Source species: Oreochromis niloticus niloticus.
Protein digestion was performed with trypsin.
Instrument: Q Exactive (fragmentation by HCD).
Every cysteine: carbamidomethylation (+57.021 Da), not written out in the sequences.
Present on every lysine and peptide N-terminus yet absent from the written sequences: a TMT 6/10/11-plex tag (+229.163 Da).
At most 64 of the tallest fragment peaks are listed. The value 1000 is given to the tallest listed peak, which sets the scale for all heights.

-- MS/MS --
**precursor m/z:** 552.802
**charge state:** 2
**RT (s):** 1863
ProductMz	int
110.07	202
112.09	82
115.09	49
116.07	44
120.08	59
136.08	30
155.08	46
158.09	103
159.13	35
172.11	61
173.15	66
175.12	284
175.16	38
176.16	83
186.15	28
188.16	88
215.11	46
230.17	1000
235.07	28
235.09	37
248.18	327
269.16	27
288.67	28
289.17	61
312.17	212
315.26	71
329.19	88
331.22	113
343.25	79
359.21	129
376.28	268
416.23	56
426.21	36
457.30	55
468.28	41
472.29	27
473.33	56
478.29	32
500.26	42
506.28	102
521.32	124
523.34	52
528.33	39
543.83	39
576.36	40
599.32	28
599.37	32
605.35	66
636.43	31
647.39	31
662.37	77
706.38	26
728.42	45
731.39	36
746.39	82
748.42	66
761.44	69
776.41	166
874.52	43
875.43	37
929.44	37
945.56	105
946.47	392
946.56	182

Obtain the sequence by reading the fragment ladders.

For precursor m/z 552.802 and charge 2+: neutral mass 1103.589 Da.

y series (read from the C-terminus; start 19.018, water plus a proton):
y1 175.12: +156.10 = R
y3 329.19: +154.07 = a gap that may be G + P (this step gives no order)
y5 500.26: +171.07 = a gap that may be G + N (this step gives no order)
y6 599.32: +99.06 = V
y7 746.39: +147.07 = F
The whole peptide (MH+) lies 358.21 above the last y ion, matching E with the terminal +229.16

The b ladder begins at 1.007 (a proton) and is read from the N-terminus:
b1 359.21: +358.20 = E with the terminal +229.16
b2 506.28: +147.07 = F
b3 605.35: +99.07 = V
b4 662.37: +57.02 = G
b5 776.41: +114.04 = N
From the last b ion to the whole peptide (MH+ - H2O): 310.18 = residues left unassigned

Sequence with mass gaps: EFVGN<gap 154.07>R.

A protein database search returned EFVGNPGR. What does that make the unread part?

Gap 154.07 -> PG (154.074)
Its calculated mass is 1103.593 Da, and the precursor gives 1103.589.

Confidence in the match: 0.99
Marked peaks: 175.12 y1 | 329.19 y3 | 500.26 y5 | 599.32 y6 | 746.39 y7 | 359.21 b1 | 506.28 b2 | 605.35 b3 | 662.37 b4 | 776.41 b5 | 158.09 y1-NH3 | 215.11 y2-NH3 | 312.17 y3-NH3 | 426.21 y4-NH3 | 331.22 a1 | 478.29 a2 | 748.42 a5 | 112.09 R-NH3 immonium | 120.08 F immonium | 230.17 tag ion